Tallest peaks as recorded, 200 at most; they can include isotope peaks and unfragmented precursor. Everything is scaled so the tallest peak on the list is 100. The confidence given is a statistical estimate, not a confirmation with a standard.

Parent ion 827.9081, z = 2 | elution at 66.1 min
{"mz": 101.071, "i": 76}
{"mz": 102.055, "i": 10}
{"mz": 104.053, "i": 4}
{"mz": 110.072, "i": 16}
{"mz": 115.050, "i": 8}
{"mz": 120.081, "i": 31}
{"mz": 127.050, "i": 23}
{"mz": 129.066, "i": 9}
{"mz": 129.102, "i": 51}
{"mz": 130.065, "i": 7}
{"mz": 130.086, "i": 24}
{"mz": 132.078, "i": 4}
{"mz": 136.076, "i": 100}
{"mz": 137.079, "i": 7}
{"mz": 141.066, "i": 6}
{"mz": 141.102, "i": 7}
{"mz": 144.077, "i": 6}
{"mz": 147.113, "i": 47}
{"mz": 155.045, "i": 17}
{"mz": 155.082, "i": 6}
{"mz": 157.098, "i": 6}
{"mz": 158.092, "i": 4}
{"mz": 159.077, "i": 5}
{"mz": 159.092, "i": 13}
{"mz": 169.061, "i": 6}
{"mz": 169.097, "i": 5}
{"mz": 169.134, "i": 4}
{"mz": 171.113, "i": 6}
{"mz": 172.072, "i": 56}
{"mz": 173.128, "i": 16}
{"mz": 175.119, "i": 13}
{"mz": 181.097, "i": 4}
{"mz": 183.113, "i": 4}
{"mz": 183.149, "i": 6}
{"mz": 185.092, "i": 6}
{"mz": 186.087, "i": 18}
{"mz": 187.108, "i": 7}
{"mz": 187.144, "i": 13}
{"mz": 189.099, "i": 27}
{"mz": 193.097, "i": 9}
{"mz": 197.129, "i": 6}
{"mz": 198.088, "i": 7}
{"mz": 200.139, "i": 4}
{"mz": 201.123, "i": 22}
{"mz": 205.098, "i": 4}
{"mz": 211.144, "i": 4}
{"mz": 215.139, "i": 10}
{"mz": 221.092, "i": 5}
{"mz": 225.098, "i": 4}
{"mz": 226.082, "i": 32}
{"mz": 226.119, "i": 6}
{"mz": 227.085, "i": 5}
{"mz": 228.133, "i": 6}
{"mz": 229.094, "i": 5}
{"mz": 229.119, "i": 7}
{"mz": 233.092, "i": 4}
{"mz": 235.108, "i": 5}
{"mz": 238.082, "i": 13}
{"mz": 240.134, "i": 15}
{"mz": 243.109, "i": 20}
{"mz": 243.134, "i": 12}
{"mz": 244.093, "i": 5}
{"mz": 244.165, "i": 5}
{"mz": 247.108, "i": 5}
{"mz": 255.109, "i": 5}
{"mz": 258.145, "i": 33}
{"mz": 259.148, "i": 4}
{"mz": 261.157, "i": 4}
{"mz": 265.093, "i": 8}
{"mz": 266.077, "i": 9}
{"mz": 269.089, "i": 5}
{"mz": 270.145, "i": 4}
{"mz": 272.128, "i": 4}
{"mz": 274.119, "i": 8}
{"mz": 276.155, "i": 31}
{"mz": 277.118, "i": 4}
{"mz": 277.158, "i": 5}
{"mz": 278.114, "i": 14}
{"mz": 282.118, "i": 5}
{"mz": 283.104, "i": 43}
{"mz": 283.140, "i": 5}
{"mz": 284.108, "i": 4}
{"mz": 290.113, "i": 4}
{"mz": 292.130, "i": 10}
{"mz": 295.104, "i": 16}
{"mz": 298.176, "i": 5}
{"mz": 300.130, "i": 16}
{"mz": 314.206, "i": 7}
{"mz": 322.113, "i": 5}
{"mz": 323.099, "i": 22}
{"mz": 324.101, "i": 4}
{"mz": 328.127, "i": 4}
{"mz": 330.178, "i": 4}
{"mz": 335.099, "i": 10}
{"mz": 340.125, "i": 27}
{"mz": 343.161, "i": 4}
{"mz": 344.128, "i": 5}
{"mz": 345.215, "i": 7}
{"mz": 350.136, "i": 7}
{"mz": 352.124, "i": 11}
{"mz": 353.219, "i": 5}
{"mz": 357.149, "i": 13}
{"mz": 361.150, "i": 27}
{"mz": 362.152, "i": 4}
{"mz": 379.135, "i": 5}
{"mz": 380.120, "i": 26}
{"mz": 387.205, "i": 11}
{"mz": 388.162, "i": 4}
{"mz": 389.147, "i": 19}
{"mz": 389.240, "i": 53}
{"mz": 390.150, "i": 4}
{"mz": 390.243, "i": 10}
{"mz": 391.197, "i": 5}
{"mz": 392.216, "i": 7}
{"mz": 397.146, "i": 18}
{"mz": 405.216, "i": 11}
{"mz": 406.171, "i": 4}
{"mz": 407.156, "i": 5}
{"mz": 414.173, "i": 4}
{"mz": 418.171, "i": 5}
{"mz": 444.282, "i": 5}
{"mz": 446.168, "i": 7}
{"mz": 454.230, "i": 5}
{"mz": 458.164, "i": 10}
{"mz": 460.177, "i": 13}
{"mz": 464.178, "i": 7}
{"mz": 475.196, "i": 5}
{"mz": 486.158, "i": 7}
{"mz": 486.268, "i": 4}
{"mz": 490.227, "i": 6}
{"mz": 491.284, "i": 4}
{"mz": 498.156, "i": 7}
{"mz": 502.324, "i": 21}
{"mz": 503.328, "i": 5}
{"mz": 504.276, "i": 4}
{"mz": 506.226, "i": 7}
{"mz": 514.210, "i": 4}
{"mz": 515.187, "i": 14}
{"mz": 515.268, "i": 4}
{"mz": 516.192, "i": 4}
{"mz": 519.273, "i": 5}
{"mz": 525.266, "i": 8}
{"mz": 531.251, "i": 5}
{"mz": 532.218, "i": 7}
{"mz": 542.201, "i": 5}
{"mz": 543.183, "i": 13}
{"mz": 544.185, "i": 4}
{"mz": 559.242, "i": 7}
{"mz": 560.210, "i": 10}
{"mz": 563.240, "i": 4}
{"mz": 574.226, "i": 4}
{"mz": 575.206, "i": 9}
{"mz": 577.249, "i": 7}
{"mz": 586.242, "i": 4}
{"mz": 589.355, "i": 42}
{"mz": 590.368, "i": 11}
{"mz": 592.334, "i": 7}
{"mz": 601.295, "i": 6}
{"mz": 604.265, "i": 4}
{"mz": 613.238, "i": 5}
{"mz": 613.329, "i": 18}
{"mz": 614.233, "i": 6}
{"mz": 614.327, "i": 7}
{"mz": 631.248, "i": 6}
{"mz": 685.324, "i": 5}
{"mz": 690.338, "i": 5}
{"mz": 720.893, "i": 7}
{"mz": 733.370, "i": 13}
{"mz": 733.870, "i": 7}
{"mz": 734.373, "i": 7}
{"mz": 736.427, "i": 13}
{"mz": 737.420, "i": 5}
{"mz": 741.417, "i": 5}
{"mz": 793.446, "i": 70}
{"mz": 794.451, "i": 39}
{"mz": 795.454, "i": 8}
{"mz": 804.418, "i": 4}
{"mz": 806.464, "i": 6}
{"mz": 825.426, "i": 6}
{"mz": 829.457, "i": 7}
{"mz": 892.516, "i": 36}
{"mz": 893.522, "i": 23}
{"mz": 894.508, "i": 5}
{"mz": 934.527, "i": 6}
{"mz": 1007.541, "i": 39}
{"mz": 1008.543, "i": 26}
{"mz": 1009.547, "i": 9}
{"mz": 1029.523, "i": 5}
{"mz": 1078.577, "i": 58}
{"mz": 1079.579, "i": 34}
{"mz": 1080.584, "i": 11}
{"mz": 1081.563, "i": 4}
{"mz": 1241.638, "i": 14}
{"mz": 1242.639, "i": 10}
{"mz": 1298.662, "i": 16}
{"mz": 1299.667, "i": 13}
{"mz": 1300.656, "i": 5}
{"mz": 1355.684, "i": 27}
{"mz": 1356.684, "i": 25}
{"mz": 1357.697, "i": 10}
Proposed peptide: GNQGGYADVGFSILEK 0.99
Chemical formula: C73H111N19O25
Bonds covered: 14 of 15
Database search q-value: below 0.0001
Annotation:
  147.113 y1+
  276.155 y2+
  389.240 y3+
  502.324 y4+
  589.355 y5+
  736.427 y6+
  793.446 y7+
  892.516 y8+
  1007.541 y9+
  504.276 y9++
  1078.577 y10+
  1241.638 y11+
  1298.662 y12+
  1355.684 y13+
  172.072 b2+
  300.130 b3+
  357.149 b4+
  414.173 b5+
  129.102 y1-H2O+
  130.086 y1-NH3+
  258.145 y2-H2O+
  733.370 y14-H2O++
  155.045 b2-NH3+
  282.118 b3-H2O+
  283.104 b3-NH3+
  340.125 b4-NH3+
  397.146 b5-NH3+
  560.210 b6-NH3+
  631.248 b7-NH3+
  144.077 a2+
  115.050 int GG
  157.098 int VG
  158.092 int QG-CO
  173.128 int SI-CO
  183.113 int SI-H2O
  186.087 int QG
  193.097 int GY-CO
  201.123 int SI
  205.098 int GF
  215.139 int LE-CO
  221.092 int GY
  235.108 int YA
  243.109 int NQ
  243.134 int LE
  278.114 int GGY
  292.130 int GYA
  314.206 int SIL
  343.161 int ADVG
  350.136 int YAD
  391.197 int VGFS
  405.216 int GFSI
  406.171 int QGGY
  407.156 int GYAD
  101.071 Imm-Q
  102.055 Imm-E
  120.081 Imm-F
  136.076 Imm-Y
  137.079 Imm-Y M+1
  259.148 y2-H2O+ M+1
  277.158 y2+ M+1
  284.108 b3-NH3+ M+1
  390.243 y3+ M+1
  503.328 y4+ M+1
  733.870 y14-H2O++ M+1
  734.373 y14-H2O++ M+2
  794.451 y7+ M+1
  795.454 y7+ M+2
  893.522 y8+ M+1
  1008.543 y9+ M+1
  1009.547 y9+ M+2
  1079.579 y10+ M+1
  1080.584 y10+ M+2
  1242.639 y11+ M+1
  1299.667 y12+ M+1
  1356.684 y13+ M+1
  1357.697 y13+ M+2

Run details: Sample from Drosophila melanogaster. Digestion of the proteins employed trypsin. MS/MS on Q Exactive, fragmentation by HCD.